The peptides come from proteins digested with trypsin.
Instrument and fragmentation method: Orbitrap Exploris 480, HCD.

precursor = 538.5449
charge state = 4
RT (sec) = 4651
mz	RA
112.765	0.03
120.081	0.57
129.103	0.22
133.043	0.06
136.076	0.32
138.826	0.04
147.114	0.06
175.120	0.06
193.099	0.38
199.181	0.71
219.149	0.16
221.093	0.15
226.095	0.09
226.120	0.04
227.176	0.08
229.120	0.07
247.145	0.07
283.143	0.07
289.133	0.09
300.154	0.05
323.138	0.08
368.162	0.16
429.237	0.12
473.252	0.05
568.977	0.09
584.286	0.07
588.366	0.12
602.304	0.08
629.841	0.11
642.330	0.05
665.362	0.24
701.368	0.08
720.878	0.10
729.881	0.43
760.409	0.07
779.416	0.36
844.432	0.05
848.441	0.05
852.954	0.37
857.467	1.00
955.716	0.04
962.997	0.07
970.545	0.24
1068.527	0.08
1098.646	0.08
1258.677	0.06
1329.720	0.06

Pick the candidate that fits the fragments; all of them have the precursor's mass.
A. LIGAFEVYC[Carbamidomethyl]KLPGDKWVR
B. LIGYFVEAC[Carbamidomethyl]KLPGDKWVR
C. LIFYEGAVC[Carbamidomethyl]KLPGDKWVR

B fits best.

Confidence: 99%
Ion assignments: 120.081 [imm F]; 133.043 [imm C(cam)]; 136.076 [imm Y]; 175.120 [y1]; 193.099 [int. GY-CO]; 199.181 [a2]; 219.149 [int. FV-CO]; 221.093 [int. GY]; 227.176 [b2]; 229.120 [int. VE]; 247.145 [int. FV]; 289.133 [int. C[Carbamidomethyl]K]; 368.162 [int. GYF]; 429.237 [y7++]; 568.977 [y14+++]; 584.286 [int. PGDKW]; 588.366 [y4]; 629.841 [y10++]; 642.330 [y16+++]; 665.362 [y11++]; 720.878 [y12-H2O++]; 729.881 [y12++]; 760.409 [y6]; 779.416 [y13++]; 844.432 [y14-NH3++]; 852.954 [y14++]; 857.467 [y7]; 962.997 [y16++]; 970.545 [y8]; 1098.646 [y9]; 1258.677 [y10]; 1329.720 [y11]